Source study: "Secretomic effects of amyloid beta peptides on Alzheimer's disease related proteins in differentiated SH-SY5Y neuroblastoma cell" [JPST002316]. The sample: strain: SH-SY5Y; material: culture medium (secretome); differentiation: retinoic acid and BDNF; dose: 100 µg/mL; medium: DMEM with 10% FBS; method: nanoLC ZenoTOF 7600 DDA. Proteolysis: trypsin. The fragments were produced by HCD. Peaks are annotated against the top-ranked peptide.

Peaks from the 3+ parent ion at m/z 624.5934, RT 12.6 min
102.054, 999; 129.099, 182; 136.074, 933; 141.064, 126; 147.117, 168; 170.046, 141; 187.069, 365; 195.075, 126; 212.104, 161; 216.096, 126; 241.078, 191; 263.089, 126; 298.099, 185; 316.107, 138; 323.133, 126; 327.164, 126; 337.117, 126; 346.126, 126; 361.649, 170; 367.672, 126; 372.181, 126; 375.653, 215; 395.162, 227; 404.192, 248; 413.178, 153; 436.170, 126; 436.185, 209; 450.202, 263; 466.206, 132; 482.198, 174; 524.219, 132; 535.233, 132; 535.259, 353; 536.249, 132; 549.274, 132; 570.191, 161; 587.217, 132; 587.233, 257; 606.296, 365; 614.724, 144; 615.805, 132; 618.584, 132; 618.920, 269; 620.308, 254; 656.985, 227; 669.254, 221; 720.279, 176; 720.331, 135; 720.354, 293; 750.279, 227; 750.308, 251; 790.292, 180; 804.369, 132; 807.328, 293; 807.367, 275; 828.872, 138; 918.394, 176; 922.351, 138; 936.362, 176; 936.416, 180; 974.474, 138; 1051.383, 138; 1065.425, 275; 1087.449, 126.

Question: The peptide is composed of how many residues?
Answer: A total of 16 residues.

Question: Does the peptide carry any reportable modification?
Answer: Yes - propionamide on C5 and carbamidomethylation on C14.

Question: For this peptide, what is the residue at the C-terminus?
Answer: K, that is, lysine.

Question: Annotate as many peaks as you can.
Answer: 102.054 (E immonium); 136.074 (Y immonium); 195.075 (b2-NH3); 212.104 (b2); 346.126 (int. EES); 395.162 (b4-H2O); 404.192 (y7++); 413.178 (b4); 436.185 (y3); 524.219 (y9-H2O++); 535.259 (y4); 570.191 (b5-NH3); 587.217 (b5); 606.296 (y5); 618.584 (precursor-H2O+++); 618.920 (precursor-NH3+++); 720.331 (y6); 750.279 (b6); 790.292 (b7-NH3); 807.367 (y7); 918.394 (y8-H2O); 936.362 (b8); 936.416 (y8)

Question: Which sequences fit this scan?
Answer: NPSNC[Propionamide]YGEESNAVC[Carbamidomethyl]EK, probability 0.85; anything else, probability 0.15